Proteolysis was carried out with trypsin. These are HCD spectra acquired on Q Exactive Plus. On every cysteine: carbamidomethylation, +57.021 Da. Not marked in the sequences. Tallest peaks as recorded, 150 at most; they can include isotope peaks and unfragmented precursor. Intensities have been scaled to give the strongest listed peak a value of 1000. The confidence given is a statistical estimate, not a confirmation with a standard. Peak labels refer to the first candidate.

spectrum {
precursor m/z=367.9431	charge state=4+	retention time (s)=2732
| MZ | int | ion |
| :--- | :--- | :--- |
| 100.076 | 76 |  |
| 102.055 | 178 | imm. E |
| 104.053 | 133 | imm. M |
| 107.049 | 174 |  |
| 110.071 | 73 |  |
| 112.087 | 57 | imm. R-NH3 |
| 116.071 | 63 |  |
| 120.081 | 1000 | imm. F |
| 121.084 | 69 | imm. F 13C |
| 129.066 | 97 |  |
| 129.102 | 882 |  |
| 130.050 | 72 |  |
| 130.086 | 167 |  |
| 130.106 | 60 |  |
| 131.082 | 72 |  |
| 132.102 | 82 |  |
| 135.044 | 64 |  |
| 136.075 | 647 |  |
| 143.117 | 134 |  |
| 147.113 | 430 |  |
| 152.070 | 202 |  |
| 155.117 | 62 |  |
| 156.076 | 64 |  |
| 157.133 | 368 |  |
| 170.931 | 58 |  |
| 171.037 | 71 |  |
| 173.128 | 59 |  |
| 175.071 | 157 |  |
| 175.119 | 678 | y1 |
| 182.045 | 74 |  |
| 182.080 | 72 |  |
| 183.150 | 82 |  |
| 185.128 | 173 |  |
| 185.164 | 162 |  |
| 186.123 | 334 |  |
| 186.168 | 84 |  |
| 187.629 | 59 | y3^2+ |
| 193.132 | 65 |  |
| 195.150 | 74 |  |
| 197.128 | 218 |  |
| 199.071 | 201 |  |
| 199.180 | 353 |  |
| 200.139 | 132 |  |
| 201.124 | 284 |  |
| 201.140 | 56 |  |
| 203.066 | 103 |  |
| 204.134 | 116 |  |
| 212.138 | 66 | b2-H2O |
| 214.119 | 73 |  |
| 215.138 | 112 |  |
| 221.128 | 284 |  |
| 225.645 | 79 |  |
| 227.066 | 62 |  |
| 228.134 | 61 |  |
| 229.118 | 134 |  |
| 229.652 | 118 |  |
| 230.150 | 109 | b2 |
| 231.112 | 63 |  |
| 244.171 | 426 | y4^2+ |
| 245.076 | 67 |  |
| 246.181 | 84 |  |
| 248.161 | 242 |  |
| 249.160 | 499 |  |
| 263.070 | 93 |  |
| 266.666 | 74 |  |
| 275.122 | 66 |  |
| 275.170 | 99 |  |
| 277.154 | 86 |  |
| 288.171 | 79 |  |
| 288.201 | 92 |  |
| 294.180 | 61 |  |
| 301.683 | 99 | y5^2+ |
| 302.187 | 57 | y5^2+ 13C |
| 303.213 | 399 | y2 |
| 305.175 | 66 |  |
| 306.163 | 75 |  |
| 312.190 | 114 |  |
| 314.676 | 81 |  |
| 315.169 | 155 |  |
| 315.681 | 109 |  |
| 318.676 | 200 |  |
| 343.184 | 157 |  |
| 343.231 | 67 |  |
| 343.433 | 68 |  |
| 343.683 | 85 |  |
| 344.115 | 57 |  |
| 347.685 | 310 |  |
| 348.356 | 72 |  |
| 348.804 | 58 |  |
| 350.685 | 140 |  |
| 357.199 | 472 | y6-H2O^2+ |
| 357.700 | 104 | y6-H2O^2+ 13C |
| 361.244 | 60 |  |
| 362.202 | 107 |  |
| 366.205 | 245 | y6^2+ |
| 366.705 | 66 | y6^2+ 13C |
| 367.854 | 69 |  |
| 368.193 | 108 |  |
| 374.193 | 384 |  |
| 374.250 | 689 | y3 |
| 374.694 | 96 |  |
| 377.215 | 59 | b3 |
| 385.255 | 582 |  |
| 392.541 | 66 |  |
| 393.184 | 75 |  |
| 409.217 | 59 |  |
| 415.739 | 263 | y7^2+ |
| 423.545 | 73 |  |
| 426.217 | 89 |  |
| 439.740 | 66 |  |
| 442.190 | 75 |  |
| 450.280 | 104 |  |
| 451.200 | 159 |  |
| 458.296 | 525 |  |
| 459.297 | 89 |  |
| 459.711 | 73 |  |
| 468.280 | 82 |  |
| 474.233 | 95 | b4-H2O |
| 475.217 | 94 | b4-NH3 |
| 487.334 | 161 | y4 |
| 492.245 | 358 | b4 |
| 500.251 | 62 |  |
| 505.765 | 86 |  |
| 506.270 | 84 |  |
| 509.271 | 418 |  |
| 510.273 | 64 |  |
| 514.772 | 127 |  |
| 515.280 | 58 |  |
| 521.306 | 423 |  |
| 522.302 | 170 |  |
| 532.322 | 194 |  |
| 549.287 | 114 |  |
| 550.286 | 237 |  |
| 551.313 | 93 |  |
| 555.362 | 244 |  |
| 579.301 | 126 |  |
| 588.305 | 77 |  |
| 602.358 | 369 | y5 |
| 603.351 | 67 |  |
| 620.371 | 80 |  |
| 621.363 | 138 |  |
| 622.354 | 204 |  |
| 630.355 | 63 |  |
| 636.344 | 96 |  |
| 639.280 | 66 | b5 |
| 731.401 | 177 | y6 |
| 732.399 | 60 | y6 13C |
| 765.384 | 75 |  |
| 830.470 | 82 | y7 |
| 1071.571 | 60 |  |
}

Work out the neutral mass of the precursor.
Neutral mass: 1467.743 Da; formula: (m/z − 1.00728) × 4.

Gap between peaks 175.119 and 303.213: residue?
The step is 128.094; lysine (K) has residue mass 128.095 and matches it.

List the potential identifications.
KTFDM[Oxidation]VEDIAKR (confidence 99%)

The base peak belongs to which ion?
m/z 120.081 is due to imm. F, that is, the immonium ion of phenylalanine.

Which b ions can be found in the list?
b2, b3, b4 and b5.